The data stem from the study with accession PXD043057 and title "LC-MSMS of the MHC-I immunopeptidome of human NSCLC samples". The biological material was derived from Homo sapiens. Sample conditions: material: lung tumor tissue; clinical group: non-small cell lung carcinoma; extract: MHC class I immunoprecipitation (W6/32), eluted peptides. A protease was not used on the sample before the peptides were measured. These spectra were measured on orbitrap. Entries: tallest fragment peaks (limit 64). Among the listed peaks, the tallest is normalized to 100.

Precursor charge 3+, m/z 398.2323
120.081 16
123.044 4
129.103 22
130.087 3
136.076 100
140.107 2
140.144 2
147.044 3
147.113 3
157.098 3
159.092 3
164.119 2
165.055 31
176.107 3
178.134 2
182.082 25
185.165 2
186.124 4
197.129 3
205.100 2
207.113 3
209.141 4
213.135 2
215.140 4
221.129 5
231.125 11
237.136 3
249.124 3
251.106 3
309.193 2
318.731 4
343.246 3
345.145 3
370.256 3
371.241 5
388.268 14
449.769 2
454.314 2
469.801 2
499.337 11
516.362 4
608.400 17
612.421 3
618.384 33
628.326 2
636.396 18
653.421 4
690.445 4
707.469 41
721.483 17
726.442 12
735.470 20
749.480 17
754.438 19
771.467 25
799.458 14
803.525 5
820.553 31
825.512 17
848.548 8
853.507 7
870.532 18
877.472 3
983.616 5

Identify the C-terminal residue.
Y, that is, tyrosine.

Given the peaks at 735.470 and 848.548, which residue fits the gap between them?
The gap amounts to 113.078; the matching residue is leucine or isoleucine (L/I) at residue mass 113.084.

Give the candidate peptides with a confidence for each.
{"RTLKHVLYY": "99%"}

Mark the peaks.
182.082: y1; 345.145: y2; 371.241: b3; 186.124: b3^2+; 499.337: b4; 636.396: b5; 735.470: b6; 848.548: b7; 618.384: b5-H2O; 343.246: a3; 608.400: a5; 707.469: a6; 820.553: a7; 136.076: imm(Y)

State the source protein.
Propionyl-CoA carboxylase alpha chain, mitochondrial (PCCA, P05165), residues 32 to 40.